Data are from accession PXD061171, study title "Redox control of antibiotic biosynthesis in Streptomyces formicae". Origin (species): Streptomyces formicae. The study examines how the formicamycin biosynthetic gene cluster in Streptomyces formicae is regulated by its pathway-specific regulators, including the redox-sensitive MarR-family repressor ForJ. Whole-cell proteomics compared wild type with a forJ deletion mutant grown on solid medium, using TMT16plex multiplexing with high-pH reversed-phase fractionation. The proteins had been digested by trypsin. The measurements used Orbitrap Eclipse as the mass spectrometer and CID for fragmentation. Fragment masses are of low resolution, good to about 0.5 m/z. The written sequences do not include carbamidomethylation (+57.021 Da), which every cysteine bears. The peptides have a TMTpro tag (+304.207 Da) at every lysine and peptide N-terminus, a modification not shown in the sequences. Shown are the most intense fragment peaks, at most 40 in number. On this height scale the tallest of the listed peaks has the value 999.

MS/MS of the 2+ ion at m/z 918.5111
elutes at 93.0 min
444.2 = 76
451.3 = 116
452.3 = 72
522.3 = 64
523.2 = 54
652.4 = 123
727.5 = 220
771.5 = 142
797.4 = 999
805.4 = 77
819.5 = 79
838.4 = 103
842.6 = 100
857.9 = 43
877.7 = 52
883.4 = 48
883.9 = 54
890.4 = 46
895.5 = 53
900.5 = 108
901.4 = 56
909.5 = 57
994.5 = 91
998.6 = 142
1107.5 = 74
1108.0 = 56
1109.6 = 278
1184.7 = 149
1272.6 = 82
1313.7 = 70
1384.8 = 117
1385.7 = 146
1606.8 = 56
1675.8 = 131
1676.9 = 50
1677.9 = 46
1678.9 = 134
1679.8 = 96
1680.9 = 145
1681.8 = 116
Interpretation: FAEWGVDYLK
ID confidence: 99%
Modified residues: only the fixed ones
Chemical formula: C76[13C]14H132N14[15N]4O22
Calculated monoisotopic mass: 1835.0115 Da
Explained intensity: 41%
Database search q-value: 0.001
Protein: Alpha-galactosidase (KY5_0888, A0A291Q335)
Protein positions: 182-191
Taxon: Streptomyces formicae
Precursor neutral mass: 1835.008 Da
Peptide ends: one end was not made by the enzyme
Order not shown by the fragments: none
Interpreted peaks:
444.2 = 76 <?>
451.3 = 116 <y1>
452.3 = 72 <b1>
522.3 = 64 <?>
523.2 = 54 <?>
652.4 = 123 <b3>
727.5 = 220 <y3>
771.5 = 142 <?>
797.4 = 999 <?>
805.4 = 77 <?>
819.5 = 79 <?>
838.4 = 103 <b4>
842.6 = 100 <y4>
857.9 = 43 <?>
877.7 = 52 <?>
883.4 = 48 <?>
883.9 = 54 <?>
890.4 = 46 <?>
895.5 = 53 <b5>
900.5 = 108 <?>
901.4 = 56 <?>
909.5 = 57 <p-H2O^2>
994.5 = 91 <b6>
998.6 = 142 <y6>
1107.5 = 74 <?>
1108.0 = 56 <?>
1109.6 = 278 <b7>
1184.7 = 149 <y7>
1272.6 = 82 <b8>
1313.7 = 70 <y8>
1384.8 = 117 <y9>
1385.7 = 146 <b9>
1606.8 = 56 <?>
1675.8 = 131 <?>
1676.9 = 50 <?>
1677.9 = 46 <?>
1678.9 = 134 <?>
1679.8 = 96 <?>
1680.9 = 145 <?>
1681.8 = 116 <?>